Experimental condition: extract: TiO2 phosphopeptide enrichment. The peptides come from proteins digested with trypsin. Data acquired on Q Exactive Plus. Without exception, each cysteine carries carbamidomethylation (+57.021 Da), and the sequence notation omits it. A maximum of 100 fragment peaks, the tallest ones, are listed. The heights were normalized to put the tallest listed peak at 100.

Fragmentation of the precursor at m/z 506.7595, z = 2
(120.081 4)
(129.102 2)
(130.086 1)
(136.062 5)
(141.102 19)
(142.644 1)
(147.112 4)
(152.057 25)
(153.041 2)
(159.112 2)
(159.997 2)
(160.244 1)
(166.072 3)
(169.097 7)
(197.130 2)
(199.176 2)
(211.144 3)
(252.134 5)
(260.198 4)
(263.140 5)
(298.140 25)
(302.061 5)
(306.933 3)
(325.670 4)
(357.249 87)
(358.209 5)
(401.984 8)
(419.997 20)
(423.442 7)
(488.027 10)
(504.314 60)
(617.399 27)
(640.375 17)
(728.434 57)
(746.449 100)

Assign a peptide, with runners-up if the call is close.
S(ph)VEIFPLK [0.99]

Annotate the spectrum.
120.081,imm. F
129.102,y1-H2O+
130.086,y1-NH3+
147.112,y1+
169.097,b2-H3PO4+
211.144,int. PL
260.198,y2+
298.140,b3-H3PO4+
357.249,y3+
358.209,int. IFP
504.314,y4+
617.399,y5+
728.434,y6-H2O+
746.449,y6+